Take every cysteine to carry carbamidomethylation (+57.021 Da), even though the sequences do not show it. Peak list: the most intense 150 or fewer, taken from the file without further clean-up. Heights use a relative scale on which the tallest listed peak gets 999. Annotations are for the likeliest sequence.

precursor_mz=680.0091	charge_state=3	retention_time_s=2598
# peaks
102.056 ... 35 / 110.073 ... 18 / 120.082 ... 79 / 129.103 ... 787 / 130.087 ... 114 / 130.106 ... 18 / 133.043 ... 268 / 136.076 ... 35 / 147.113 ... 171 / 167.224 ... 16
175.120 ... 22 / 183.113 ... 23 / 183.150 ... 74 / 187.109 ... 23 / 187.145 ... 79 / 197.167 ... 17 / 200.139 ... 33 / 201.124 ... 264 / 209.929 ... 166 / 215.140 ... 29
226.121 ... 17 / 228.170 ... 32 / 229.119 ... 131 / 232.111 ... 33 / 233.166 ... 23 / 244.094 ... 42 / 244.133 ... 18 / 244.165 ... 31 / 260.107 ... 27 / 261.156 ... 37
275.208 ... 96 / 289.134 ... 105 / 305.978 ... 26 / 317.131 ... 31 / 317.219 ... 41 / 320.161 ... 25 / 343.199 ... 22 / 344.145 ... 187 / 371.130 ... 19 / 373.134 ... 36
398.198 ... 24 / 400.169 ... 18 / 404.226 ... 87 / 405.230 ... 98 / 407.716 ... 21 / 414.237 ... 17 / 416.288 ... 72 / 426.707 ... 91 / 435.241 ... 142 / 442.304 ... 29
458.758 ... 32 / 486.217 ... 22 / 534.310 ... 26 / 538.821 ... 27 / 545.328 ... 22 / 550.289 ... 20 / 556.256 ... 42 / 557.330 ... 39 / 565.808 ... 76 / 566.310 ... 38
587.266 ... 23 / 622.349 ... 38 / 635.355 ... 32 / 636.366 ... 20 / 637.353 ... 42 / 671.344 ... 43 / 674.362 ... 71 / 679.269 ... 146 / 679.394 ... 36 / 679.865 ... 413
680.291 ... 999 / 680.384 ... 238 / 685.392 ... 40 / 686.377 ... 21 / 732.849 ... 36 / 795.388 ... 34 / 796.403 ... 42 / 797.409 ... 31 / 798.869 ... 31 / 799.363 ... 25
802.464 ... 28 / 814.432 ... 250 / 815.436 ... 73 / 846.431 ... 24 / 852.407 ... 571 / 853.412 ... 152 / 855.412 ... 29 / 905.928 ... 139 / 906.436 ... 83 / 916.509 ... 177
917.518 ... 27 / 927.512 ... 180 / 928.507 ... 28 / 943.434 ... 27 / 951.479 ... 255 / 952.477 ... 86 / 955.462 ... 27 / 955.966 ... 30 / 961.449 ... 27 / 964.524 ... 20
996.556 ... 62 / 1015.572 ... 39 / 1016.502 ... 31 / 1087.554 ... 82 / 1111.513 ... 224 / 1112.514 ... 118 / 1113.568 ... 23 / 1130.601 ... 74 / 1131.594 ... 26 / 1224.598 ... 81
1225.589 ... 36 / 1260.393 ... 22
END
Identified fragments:
147.11: y(1)
275.21: y(2)
435.24: y(3)
534.31: y(4)
635.36: y(5)
795.39: y(6)
398.20: y(6) 2+
852.41: y(7)
426.71: y(7) 2+
951.48: y(8)
1111.51: y(9)
556.26: y(9) 2+
1224.60: y(10)
798.87: y(13) 2+
855.41: y(14) 2+
905.93: y(15) 2+
955.46: y(16) 2+
228.17: b(2)
442.30: b(4)
557.33: b(5)
685.39: b(6)
343.20: b(6) 2+
814.43: b(7)
407.72: b(7) 2+
927.51: b(8)
1087.55: b(9)
129.10: y(1)-H2O
130.09: y(1)-NH3
732.85: y(12)-NH3 2+
183.11: int VT-H2O
187.15: int TI-CO
201.12: int VT
215.14: int TI
229.12: int ID
232.11: int CV-CO
244.09: int DQ
260.11: int CV
289.13: int CK
317.13: int CVG
373.13: int DQE
486.22: int IDQE
102.06: imm E
133.04: imm C(cam)
130.11: y(1)-H2O iso1
799.36: y(13) 2+ iso1
815.44: b(7) iso1
853.41: y(7) iso1
906.44: y(15) 2+ iso1
928.51: b(8) iso1
952.48: y(8) iso1
955.97: y(16) 2+ iso1
1112.51: y(9) iso1
Match: KVTIDQELCVGCTVCKK
Certainty: 0.99
Modifications: only the fixed ones; Calculated mass: 2037.0057 Da; Error: -0.1 ppm; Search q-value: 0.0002; Observed mass: 2037.005 Da

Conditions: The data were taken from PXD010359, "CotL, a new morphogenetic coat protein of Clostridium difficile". Biological source: Clostridioides difficile 630. Experimental condition: strain: 630; material: spores; extract: total spore proteins, urea 8 M. enzyme=trypsin. Acquisition: HCD on Q Exactive HF.